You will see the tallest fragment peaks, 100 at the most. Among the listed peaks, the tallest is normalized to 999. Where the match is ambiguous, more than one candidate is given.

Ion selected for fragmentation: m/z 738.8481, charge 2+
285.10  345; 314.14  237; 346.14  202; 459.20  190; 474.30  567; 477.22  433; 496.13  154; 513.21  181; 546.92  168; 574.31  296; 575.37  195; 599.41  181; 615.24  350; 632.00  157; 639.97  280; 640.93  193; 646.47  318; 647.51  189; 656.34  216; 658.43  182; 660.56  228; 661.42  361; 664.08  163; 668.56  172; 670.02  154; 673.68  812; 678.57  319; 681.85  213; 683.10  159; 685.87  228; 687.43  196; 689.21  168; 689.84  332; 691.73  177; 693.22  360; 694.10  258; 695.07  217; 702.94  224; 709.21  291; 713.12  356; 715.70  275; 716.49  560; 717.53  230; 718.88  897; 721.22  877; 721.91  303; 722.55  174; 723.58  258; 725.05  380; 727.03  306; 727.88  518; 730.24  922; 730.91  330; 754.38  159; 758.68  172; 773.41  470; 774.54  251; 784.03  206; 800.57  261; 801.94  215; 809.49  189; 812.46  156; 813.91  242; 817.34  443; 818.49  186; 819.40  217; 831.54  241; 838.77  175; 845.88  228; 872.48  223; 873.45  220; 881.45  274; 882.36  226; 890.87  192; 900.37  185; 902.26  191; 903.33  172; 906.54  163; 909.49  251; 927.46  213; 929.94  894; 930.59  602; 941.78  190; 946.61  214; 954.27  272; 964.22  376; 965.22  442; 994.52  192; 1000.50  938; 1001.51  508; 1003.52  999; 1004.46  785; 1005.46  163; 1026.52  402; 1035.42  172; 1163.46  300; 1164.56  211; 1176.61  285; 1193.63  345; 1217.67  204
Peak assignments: y10 at 1003.52, b10 at 1000.50, prec-H2O(2+) at 730.24, y10 iso1 at 1004.46, b4 at 474.30, b10 iso1 at 1001.51, y4 at 477.22, y11 at 1163.46, b3 at 314.14, y8 at 819.40, y11 iso1 at 1164.56, y4-H2O at 459.20, b6 at 658.43, y9 at 906.54, b8-H2O at 754.38
Peptide: SLLC[+57.0215]PSGGEVSEEL (75%)
Measured neutral mass: 1475.682 Da

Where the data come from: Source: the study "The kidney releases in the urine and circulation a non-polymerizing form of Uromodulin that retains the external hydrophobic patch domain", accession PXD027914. This one is from Homo sapiens. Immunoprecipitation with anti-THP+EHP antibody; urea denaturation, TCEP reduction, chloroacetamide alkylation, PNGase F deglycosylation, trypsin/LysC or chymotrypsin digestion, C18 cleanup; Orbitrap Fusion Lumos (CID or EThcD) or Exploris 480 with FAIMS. Conditions of this sample: method: Orbitrap Fusion Lumos, chymotrypsin digest, CID. Protein cleavage by chymotrypsin. Ion dissociation was performed by CID. Fragment masses are of low resolution, good to about 0.5 m/z.